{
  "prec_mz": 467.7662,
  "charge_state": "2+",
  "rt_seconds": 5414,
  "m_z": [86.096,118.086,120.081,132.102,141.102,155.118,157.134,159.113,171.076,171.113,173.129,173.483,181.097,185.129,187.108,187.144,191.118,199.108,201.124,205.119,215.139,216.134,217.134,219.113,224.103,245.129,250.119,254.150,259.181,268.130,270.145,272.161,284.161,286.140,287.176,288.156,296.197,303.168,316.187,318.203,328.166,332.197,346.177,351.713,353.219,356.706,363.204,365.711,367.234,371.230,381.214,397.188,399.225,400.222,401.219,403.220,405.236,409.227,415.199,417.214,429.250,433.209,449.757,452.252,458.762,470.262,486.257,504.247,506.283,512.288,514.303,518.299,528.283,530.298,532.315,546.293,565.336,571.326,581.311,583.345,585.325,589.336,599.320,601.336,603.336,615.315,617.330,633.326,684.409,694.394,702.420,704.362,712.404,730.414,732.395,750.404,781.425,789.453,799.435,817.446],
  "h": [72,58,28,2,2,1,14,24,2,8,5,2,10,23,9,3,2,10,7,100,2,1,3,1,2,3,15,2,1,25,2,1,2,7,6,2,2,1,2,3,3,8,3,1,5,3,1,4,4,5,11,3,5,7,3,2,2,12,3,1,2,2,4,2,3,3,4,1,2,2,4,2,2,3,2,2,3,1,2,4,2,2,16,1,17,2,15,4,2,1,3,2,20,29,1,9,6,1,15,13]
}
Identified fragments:
m/z 86.096: immonium L/I
m/z 118.086: y1
m/z 120.081: immonium F
m/z 157.134: a2
m/z 171.113: PT-CO internal
m/z 173.129: SI-CO internal
m/z 181.097: PT-H2O internal
m/z 185.129: b2
m/z 187.108: y2-H2O
m/z 191.118: AF-CO internal
m/z 199.108: PT internal
m/z 201.124: SI internal
m/z 205.119: y2
m/z 217.134: FP-CO internal
m/z 219.113: AF internal
m/z 245.129: FP internal
m/z 268.130: PTS-H2O internal
m/z 270.145: SIS-H2O internal
m/z 286.140: PTS internal
m/z 288.156: SIS internal
m/z 318.203: y3
m/z 328.166: FPT-H2O internal
m/z 332.197: b3
m/z 346.177: FPT internal
m/z 399.225: PTSI internal
m/z 405.236: y4
m/z 417.214: AFPT internal
m/z 429.250: b4
m/z 433.209: FPTS internal
m/z 458.762: p-H2O^2+
m/z 486.257: PTSIS internal
m/z 506.283: y5
m/z 512.288: b5-H2O
m/z 530.298: b5
m/z 585.325: y6-H2O
m/z 589.336: a6
m/z 599.320: b6-H2O
m/z 603.336: y6
m/z 617.330: b6
m/z 702.420: a7
m/z 712.404: b7-H2O
m/z 730.414: b7
m/z 732.395: y7-H2O
m/z 750.404: y7
m/z 789.453: a8
m/z 799.435: b8-H2O
m/z 817.446: b8
Sequence: IAFPTSISV [secure, 99%]
Modified residues: none
Theoretical neutral mass: 933.5171 Da
Error: +0.8 ppm
Bond coverage: 7 of 8
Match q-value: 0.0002
Species: Homo sapiens

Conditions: Organism: Homo sapiens. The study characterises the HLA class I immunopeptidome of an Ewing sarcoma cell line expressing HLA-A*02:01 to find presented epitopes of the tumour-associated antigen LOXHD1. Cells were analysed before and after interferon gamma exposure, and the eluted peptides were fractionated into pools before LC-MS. Sample details: run type: fraction series; strain: SK-N-MC expressing HLA-A*02:01; material: cells; health: Ewing sarcoma; treatment: interferon gamma; dose: 100 IU/mL; time: 24 h; extract: HLA class I peptides (bb7.2 immunoprecipitation); fraction: 5. Digestion enzyme: none used. Spectra from Orbitrap Fusion, fragmentation method HCD.